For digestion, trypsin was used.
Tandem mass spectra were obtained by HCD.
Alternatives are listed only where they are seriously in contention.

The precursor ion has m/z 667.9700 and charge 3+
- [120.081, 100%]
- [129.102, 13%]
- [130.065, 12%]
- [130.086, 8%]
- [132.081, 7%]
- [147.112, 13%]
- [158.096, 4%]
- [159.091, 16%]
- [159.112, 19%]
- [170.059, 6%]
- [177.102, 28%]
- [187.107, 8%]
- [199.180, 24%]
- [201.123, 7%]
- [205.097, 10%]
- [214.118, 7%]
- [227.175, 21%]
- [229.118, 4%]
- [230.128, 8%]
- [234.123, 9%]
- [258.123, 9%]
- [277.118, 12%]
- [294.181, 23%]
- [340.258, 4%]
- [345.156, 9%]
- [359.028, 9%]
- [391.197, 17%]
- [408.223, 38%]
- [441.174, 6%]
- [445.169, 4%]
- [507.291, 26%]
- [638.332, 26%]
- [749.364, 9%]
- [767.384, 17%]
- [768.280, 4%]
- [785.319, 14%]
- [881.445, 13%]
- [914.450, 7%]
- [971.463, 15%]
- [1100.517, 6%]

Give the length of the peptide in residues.
18 amino acid residues.

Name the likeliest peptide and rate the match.
WASENGASVEGFEMVNFK
Confidence in the match: 0.99
Other possibilities: -

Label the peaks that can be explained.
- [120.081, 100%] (imm F)
- [129.102, 13%] (y1-H2O+)
- [130.065, 12%] (n/a)
- [130.086, 8%] (y1-NH3+)
- [132.081, 7%] (n/a)
- [147.112, 13%] (y1+)
- [158.096, 4%] (n/a)
- [159.091, 16%] (imm W)
- [159.112, 19%] (int. SV-CO)
- [170.059, 6%] (n/a)
- [177.102, 28%] (int. GF-CO)
- [187.107, 8%] (int. SV)
- [199.180, 24%] (n/a)
- [201.123, 7%] (int. VE-CO)
- [205.097, 10%] (int. GF)
- [214.118, 7%] (int. VN)
- [227.175, 21%] (n/a)
- [229.118, 4%] (int. VE)
- [230.128, 8%] (a2+)
- [234.123, 9%] (n/a)
- [258.123, 9%] (b2+)
- [277.118, 12%] (int. FE)
- [294.181, 23%] (y2+)
- [340.258, 4%] (n/a)
- [345.156, 9%] (b3+)
- [359.028, 9%] (n/a)
- [391.197, 17%] (y3-NH3+)
- [408.223, 38%] (y3+)
- [441.174, 6%] (n/a)
- [445.169, 4%] (n/a)
- [507.291, 26%] (y4+)
- [638.332, 26%] (y5+)
- [749.364, 9%] (y6-H2O+)
- [767.384, 17%] (y6+)
- [768.280, 4%] (n/a)
- [785.319, 14%] (b8-H2O+)
- [881.445, 13%] (n/a)
- [914.450, 7%] (y7+)
- [971.463, 15%] (y8+)
- [1100.517, 6%] (y9+)

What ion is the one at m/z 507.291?
For m/z 507.291, the assignment is y4+: the last 4 residues (VNFK), charge 1+.

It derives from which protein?
Actin-histidine N-methyltransferase (SETD3, Q86TU7), residues 85 to 102.